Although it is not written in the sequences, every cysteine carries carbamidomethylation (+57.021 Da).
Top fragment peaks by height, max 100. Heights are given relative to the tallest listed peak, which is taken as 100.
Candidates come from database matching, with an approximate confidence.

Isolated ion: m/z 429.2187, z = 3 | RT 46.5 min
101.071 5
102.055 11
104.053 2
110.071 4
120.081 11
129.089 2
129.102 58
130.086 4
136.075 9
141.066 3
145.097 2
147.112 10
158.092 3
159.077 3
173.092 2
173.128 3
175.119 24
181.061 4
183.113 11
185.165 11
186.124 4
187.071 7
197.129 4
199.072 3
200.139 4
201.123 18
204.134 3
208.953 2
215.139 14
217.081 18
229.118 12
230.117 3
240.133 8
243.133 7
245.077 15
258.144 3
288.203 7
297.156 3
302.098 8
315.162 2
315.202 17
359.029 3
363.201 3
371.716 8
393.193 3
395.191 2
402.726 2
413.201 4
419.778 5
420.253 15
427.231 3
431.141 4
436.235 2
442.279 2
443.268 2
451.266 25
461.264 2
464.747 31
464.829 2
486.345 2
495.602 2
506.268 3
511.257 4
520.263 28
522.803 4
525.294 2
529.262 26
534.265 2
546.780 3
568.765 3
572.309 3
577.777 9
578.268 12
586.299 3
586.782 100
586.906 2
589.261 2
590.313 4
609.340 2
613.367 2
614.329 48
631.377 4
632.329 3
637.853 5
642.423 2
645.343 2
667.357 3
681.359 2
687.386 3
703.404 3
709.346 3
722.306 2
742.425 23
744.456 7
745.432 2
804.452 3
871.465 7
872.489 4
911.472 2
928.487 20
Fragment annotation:
m/z 102.055: Imm-E
m/z 136.075: Imm-Y
m/z 158.092: y1-NH3
m/z 159.077: internal EG-CO
m/z 175.119: y1
m/z 187.071: internal EG
m/z 201.123: a2
m/z 217.081: internal DE-CO
m/z 229.118: b2
m/z 240.133: internal EK-H2O
m/z 245.077: internal DE
m/z 258.144: internal EK
m/z 288.203: y2
m/z 302.098: internal DEG
m/z 363.201: y5-NH3²⁺
m/z 371.716: y5²⁺
m/z 427.231: y6-H2O²⁺
m/z 431.141: internal DEGE
m/z 436.235: y6²⁺
m/z 451.266: y3
m/z 464.747: y7²⁺
m/z 520.263: y8-H2O²⁺
m/z 577.777: y9-H2O²⁺
m/z 578.268: y9-NH3²⁺
m/z 586.782: y9²⁺
m/z 614.329: y4
m/z 742.425: y5
m/z 871.465: y6
m/z 928.487: y7
Best candidate: IDEGEKYYLR (firm)
Formula: C58H88N14O19; Calculated mass: 1284.6350 Da; Error: -0.6 ppm; Bond coverage: 9 of 9; Precursor neutral mass: 1284.634 Da; Residues the ladder does not order: none

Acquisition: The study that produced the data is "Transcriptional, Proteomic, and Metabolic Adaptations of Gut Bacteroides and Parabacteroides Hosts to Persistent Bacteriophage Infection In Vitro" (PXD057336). Proteolytic enzyme: trypsin. How were the spectra acquired? On Orbitrap Exploris 480, using HCD.